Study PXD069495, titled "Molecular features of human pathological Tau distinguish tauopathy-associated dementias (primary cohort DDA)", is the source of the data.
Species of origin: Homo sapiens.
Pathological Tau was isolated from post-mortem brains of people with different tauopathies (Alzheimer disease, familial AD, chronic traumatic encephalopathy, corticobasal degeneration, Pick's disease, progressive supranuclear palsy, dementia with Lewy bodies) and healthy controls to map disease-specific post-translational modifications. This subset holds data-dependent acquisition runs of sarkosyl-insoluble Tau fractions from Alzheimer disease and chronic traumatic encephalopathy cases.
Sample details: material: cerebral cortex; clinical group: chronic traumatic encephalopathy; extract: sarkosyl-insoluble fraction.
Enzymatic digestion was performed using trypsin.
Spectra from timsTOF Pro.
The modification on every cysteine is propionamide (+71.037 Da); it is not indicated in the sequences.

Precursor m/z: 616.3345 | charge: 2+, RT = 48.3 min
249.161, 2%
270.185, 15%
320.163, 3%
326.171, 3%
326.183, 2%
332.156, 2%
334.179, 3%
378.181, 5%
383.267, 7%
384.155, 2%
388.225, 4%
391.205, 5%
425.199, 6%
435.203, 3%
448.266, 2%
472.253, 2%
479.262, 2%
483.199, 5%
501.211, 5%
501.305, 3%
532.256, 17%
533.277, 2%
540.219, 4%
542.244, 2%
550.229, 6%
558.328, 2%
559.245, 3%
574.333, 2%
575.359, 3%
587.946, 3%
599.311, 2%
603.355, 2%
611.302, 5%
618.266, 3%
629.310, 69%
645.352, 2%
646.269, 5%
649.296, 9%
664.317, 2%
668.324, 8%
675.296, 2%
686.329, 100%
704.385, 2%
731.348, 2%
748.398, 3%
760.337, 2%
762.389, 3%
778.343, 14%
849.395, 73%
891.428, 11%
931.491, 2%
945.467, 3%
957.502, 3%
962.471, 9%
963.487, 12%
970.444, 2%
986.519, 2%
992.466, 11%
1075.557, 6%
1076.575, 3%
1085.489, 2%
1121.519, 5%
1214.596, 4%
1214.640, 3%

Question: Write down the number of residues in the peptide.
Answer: It has 12 residues.

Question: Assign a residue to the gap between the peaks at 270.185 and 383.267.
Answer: Between the peaks lies a gap of 113.082, matching leucine or isoleucine (L/I), for which the residue mass is 113.084.

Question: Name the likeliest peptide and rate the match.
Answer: GVLLYGPPGCGK (99%)

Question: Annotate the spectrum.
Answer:
y3	378.18
y4	435.20
y5	532.26
y6	629.31
y7	686.33
y8	849.40
y8^2	425.20
y9	962.47
y10	1075.56
b3	270.19
b4	383.27
b6	603.36
y9-NH3	945.47
a6	575.36
internal LYG	334.18